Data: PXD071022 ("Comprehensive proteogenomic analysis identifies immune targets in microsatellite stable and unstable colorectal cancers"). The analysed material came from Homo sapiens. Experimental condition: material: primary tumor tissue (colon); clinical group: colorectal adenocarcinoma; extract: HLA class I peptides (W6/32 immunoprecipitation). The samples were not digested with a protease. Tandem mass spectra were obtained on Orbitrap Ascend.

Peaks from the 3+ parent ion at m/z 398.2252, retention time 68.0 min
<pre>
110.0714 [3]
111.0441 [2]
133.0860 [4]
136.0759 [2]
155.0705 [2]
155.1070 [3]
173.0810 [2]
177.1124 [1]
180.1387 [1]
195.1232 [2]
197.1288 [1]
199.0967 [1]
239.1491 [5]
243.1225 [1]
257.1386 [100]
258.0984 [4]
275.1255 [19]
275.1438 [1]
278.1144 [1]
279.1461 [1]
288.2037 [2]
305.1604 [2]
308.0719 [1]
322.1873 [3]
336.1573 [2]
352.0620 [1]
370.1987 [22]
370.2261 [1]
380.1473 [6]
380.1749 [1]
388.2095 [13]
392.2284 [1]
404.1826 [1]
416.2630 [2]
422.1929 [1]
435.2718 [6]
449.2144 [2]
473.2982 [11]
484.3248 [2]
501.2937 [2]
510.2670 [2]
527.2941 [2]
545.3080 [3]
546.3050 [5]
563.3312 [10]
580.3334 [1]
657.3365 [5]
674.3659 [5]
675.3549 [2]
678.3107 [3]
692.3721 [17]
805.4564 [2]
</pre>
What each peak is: 322.19 [y2 +RF], 435.27 [y3 +L], 563.33 [y4 +Q], 692.37 [y5 +E], 805.46 [y6 +I], 275.13 [b2 +HH], 388.21 [b3 +I], 501.29 [b4 +I], 305.16 [y2-NH3], 546.31 [y4-NH3], 674.37 [y5-H2O], 370.20 [b3-H2O], 473.30 [a4], 527.29 [int(EQLR)], 110.07 [immonium H]
Suggested sequence: HHIIEQLRF - firm, 99%
Calculated monoisotopic mass: 1191.6513 Da
Explained intensity: 41%
Bonds covered: 6 of 8
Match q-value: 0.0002
Protein match: CAAX prenyl protease 2 (RCE1, Q9Y256)
Protein positions: 210-218
Species: Homo sapiens
Observed mass: 1191.654 Da